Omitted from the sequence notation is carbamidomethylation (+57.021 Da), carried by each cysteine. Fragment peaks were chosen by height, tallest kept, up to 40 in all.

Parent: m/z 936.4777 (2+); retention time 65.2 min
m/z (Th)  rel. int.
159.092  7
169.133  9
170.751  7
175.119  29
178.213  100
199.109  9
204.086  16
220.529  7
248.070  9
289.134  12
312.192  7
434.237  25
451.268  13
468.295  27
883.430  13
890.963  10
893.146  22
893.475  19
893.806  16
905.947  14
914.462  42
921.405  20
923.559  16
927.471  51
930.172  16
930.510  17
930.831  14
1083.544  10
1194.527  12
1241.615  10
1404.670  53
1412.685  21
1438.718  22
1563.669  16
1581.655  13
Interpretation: PTIRPICLPCTEGTTR
Reliability: 90%
Modified residues: only the fixed ones
Formula: C78H134N24O25S2
Mass error: +0.8 ppm
Intensity explained: 38%
Cleavages seen: 7 of 15
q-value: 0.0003
Observed mass: 1870.941 Da
Cleavage: one end was not made by the enzyme
Order not shown by the fragments: P1-T2, P5-I6, C7-L8, P9-E12, G13-T15
What each peak is:
- y1+, 175.119
- b2+, 199.109
- b3+, 312.192
- y4+, 434.237
- b4-NH3+, 451.268
- b4+, 468.295
- y8+, 921.405
- prec-H2O++, 927.471
- y10+, 1194.527
- y12+, 1404.670
- b12+, 1438.718

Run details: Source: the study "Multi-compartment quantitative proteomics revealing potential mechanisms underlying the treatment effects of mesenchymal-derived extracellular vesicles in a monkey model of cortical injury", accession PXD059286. Organism of origin: Macaca mulatta. Sample conditions: material: depleted plasma; health: cortical injury of primary motor cortex; time: 14 days after injury (before second infusion). Protease: trypsin. Fragment spectra were generated by HCD and measured on Orbitrap Fusion Lumos.